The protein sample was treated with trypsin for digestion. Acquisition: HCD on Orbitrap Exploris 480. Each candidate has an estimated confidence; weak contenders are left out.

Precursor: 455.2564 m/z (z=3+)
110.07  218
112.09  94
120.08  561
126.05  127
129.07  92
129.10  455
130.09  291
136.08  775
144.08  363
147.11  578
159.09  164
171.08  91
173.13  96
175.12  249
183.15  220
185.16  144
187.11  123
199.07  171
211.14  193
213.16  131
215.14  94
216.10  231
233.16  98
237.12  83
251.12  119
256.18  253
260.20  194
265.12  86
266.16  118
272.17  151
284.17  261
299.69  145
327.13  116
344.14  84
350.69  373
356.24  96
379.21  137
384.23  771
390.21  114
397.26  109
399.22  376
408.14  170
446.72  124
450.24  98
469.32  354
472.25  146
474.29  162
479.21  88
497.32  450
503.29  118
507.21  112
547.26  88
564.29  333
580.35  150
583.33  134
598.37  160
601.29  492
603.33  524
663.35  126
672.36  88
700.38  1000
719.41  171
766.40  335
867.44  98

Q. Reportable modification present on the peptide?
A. No modification to report.

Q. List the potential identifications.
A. RVQLTYEDVIK
P(correct): 99%
Not ruled out: nothing close

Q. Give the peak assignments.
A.
112.09 → imm. R-NH3
120.08 → b2-NH3++
129.10 → y1-H2O
130.09 → y1-NH3
136.08 → imm. Y
147.11 → y1
256.18 → b2
260.20 → y2
299.69 → b5++
344.14 → int EDV
356.24 → a3
384.23 → b3
408.14 → int YED
469.32 → a4
474.29 → y4
497.32 → b4
507.21 → int YEDV
580.35 → b5-H2O
598.37 → b5
603.33 → y5
766.40 → y6
867.44 → y7

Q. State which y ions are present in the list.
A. y1, y2, y4, y5, y6 and y7.

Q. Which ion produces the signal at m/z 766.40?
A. The peak at m/z 766.40 is the ion y6, which here means the last 6 residues (YEDVIK), charge 1+.

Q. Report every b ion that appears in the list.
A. b2, b3, b4 and b5.